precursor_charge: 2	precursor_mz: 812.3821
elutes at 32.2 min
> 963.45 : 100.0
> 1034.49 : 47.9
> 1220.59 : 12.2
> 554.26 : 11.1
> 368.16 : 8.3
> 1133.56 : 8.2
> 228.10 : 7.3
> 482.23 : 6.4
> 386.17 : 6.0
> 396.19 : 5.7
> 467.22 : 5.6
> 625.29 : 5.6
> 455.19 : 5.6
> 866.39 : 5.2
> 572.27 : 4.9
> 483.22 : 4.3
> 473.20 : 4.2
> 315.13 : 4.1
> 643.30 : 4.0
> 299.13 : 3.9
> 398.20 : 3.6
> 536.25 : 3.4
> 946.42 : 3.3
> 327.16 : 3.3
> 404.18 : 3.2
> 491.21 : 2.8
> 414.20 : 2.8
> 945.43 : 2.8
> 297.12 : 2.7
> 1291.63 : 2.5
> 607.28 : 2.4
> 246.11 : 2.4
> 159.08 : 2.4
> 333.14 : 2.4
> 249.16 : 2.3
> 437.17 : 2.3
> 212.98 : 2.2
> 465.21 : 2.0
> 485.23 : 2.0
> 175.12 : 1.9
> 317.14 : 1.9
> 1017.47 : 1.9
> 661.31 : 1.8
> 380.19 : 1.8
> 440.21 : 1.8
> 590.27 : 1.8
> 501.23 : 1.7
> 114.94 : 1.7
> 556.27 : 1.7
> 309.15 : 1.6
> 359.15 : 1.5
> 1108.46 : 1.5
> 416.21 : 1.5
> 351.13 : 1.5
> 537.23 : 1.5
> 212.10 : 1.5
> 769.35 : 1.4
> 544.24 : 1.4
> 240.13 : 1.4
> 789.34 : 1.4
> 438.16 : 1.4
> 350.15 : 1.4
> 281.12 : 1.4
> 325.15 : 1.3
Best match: SSASASVAPPSSYQER
Estimated probability: 98%
PTMs: none; Calculated monoisotopic mass: 1622.7536 Da; Bond coverage: 9 of 15; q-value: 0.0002; Measured neutral mass: 1622.750 Da; Residues the ladder does not order: S1-A3, S11-E15
Fragment ions:
* 175.12 = y1
* 769.35 = y6
* 866.39 = y7
* 963.45 = y8
* 482.23 = y8^2
* 1034.49 = y9
* 1133.56 = y10
* 1220.59 = y11
* 1291.63 = y12
* 246.11 = b3
* 333.14 = b4
* 404.18 = b5
* 491.21 = b6
* 590.27 = b7
* 661.31 = b8
* 945.43 = y8-18
* 946.42 = y8-17
* 1017.47 = y9-17
* 228.10 = b3-18
* 315.13 = b4-18
* 386.17 = b5-18
* 473.20 = b6-18
* 572.27 = b7-18
* 643.30 = b8-18
* 159.08 = internal-SA
* 317.14 = internal-SASA

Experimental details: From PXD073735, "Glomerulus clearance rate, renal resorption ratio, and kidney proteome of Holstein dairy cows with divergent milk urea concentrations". Taxon: Bos taurus. enzyme=trypsin. The experiment used Q Exactive HF as its mass spectrometer.